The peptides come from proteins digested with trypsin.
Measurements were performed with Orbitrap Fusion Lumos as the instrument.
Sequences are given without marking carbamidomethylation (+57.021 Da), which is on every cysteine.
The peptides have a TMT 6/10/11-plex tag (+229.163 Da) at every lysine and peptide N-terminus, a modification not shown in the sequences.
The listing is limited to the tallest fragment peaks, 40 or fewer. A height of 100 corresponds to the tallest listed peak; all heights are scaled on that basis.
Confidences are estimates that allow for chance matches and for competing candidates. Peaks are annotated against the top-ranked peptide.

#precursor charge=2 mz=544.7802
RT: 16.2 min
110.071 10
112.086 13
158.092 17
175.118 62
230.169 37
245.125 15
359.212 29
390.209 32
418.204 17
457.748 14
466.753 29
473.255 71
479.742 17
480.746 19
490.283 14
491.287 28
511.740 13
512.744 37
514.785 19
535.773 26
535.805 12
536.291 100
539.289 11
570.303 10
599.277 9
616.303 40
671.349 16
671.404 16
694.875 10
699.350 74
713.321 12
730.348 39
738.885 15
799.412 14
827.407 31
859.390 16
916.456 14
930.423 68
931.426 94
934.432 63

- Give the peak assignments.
  R-NH3 immonium (112.086), y1-NH3 (158.092), y1 (175.118), whole tag (230.169), y2-NH3 (245.125), b1 (359.212), y3 (390.209), b2 (473.255), precursor-H2O^2+ (535.773), b3 (570.303), y5-NH3 (599.277), y5 (616.303), a4 (671.349), b4 (699.350), y6-NH3 (713.321), y6 (730.348), a5 (799.412), b5 (827.407)

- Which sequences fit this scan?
  ENPEQSR (confidence 0.99)